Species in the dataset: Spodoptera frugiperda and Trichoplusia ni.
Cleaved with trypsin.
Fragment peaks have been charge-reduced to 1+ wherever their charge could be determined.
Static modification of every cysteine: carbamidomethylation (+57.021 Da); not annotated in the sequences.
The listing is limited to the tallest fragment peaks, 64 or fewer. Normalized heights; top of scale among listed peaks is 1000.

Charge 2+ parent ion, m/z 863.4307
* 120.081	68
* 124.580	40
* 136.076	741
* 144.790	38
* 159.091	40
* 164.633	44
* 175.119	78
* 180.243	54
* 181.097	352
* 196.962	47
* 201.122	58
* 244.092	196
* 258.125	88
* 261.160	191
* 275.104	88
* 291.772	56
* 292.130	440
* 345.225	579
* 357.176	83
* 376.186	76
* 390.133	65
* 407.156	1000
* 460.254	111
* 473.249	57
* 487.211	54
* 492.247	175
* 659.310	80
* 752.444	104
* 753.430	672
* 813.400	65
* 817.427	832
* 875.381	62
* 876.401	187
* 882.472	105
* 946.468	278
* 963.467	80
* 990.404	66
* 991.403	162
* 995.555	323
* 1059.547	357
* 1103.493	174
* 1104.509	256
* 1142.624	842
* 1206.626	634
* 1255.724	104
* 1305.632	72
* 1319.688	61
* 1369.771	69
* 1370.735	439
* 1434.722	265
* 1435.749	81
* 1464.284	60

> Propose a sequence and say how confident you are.
YQDIFLEPM[Oxidation]LN[Deamidated]GLR (95%)

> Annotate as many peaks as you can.
120.081 F immonium | 136.076 Y immonium | 175.119 y1 | 244.092 int. QD | 261.160 int. IF | 275.104 b2-17 | 292.130 b2 | 345.225 y3 | 357.176 int. QDI | 376.186 int. DIF | 390.133 b3-17 | 407.156 b3 | 460.254 y4 | 753.430 y7-64 | 817.427 y7 | 882.472 y8-64 | 946.468 y8 | 995.555 y9-64 | 1059.547 y9 | 1142.624 y10-64 | 1206.626 y10 | 1319.688 y11 | 1370.735 y12-64 | 1434.722 y12

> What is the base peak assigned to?
The m/z 407.156 peak is b3, meaning the first 3 residues (YQD), charge 1+.